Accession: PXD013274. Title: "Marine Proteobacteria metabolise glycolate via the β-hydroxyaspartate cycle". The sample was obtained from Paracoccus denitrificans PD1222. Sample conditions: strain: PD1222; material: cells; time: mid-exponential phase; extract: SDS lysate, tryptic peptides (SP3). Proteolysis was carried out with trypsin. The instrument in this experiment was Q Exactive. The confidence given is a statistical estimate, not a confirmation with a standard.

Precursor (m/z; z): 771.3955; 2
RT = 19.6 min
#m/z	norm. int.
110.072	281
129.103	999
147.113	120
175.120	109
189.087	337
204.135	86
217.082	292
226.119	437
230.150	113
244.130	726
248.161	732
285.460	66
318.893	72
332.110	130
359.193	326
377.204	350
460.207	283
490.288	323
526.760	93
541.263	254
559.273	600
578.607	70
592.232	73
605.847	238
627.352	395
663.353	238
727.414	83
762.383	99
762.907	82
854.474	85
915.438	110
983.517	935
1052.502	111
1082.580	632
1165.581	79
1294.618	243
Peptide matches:
#1 SEDKVEQVHLETK | 0.99
Modified residues: none | Formula: C65H108N18O25 | Calculated mass: 1540.7733 Da | Error: +2.0 ppm | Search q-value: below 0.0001 | Source protein: Elongation factor P (efp, A1B5N3) | Taxon: Paracoccus denitrificans | Measured neutral mass: 1540.776 Da | Order not shown by the fragments: S1-E2, Q7-V8
Ion assignments: 147.113 (y1) | 248.161 (y2) | 377.204 (y3) | 490.288 (y4) | 627.352 (y5) | 854.474 (y7) | 983.517 (y8) | 1082.580 (y9) | 605.847 (y10++) | 663.353 (y11++) | 217.082 (b2) | 332.110 (b3) | 460.207 (b4) | 559.273 (b5) | 915.438 (b8) | 1052.502 (b9) | 526.760 (b9++) | 1165.581 (b10) | 1294.618 (b11) | 129.103 (y1-H2O) | 230.150 (y2-H2O) | 359.193 (y3-H2O) | 541.263 (b5-H2O) | 189.087 (a2) | 762.383 (parent-H2O++) | 244.130 (internal-DK) | 110.072 (imm(H))